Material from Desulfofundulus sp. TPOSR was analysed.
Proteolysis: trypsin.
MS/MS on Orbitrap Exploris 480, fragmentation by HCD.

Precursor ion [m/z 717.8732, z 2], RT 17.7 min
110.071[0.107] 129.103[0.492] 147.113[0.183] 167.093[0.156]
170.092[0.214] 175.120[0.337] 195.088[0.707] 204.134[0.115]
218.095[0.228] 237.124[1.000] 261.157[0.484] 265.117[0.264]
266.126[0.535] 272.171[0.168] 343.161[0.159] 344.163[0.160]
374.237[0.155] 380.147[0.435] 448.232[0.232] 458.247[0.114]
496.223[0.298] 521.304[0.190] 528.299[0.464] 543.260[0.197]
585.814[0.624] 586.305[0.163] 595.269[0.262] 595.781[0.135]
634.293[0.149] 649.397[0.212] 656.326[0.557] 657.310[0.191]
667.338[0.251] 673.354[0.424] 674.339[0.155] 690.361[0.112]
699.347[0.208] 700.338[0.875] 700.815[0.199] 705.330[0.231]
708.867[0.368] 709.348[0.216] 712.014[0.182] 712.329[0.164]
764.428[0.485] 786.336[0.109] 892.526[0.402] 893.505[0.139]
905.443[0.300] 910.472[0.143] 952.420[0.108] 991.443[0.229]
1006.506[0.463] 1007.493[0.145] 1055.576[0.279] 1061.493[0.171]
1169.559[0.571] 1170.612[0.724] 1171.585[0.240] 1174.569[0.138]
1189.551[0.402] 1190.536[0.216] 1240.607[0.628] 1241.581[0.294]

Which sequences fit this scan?
- TYN[Deamidated]YKDKFIGGK	very strong, 99%

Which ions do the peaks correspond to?
a2 = 237.124 | y10 = 1170.612 | y10^2 = 585.814 | y1-18 = 129.103 | y7 = 764.428 | y3 = 261.157 | y9^2 = 528.299 | b3 = 380.147 | y8 = 892.526 | parent-18^2 = 708.867 | y9 = 1055.576 | b2 = 265.117 | y11^2 = 667.338 | parent-17^2 = 709.348 | y6 = 649.397 | y5 = 521.304 | y1 = 147.113 | b8 = 1061.493 | y4 = 374.237 | b9 = 1174.569 | y2 = 204.134 | b6 = 786.336

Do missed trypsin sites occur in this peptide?
2 (after K5 and K7).

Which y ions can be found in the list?
y1, y2, y3, y4, y5, y6, y7, y8, y9, y10 and y11.